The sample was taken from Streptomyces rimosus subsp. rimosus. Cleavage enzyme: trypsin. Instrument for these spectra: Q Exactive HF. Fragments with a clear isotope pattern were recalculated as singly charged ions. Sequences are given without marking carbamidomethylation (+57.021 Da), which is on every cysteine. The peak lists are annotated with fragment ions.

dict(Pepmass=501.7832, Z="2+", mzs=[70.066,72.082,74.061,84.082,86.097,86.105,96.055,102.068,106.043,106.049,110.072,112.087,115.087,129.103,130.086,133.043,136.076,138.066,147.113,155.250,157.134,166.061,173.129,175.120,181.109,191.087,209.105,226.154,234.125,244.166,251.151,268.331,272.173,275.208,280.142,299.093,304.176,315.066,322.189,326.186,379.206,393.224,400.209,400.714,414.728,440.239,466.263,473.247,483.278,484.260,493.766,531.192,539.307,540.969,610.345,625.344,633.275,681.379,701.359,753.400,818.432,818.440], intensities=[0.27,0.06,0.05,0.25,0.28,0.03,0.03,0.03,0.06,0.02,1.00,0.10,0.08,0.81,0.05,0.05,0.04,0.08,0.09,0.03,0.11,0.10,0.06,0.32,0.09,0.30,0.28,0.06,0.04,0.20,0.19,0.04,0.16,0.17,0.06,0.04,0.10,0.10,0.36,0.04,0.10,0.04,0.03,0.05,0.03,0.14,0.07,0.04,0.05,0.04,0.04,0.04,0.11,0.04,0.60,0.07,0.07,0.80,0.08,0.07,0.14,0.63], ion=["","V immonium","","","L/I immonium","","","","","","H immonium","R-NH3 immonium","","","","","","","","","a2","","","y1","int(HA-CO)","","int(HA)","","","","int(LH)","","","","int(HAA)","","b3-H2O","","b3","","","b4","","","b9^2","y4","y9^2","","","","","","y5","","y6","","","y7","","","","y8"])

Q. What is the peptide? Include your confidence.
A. ALHAAVHAGR
Estimated probability: 99%